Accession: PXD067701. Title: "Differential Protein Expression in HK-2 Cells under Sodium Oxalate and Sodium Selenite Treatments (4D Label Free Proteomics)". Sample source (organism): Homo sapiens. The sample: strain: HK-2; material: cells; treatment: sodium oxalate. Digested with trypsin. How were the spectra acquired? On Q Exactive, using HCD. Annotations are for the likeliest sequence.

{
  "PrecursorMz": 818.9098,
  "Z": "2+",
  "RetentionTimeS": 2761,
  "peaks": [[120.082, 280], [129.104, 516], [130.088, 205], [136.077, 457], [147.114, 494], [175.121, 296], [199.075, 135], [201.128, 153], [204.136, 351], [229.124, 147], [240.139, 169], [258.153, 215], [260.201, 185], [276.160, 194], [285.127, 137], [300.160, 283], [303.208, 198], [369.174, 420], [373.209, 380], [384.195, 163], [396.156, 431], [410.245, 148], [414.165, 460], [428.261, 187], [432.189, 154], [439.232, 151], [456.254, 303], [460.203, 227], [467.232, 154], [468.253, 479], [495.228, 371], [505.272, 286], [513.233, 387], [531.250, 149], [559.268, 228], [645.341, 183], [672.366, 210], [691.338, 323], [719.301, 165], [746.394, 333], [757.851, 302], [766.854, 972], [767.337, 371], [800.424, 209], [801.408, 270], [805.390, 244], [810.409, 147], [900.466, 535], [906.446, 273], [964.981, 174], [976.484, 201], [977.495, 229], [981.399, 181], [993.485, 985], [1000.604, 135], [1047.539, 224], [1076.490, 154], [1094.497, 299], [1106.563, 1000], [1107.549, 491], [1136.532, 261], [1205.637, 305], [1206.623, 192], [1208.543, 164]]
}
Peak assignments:
mz,ion
147.114,y1 +K
204.136,y2 +G
303.208,y3 +V
505.272,y5 +SD
691.338,y6 +W
805.390,y7 +N
906.446,y8 +T
993.485,y9 +S
1106.563,y10 +L
1205.637,y11 +V
531.250,b6
129.104,y1-18
130.088,y1-17
645.341,y12-17^2+
199.075,b2-18
414.165,b5-18
513.233,b6-18
ID: ESGGTVLSTNWSDVGK (99%)
Molecular formula: C69H109N19O27 | Calculated mass: 1635.7740 Da | Error: +18.9 ppm | Share of listed intensity explained: 34% | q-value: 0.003 | Protein: Protein SGT1 homolog (SUGT1, Q9Y2Z0) | Order not fixed by the main ion series: E1-T5, S12-D13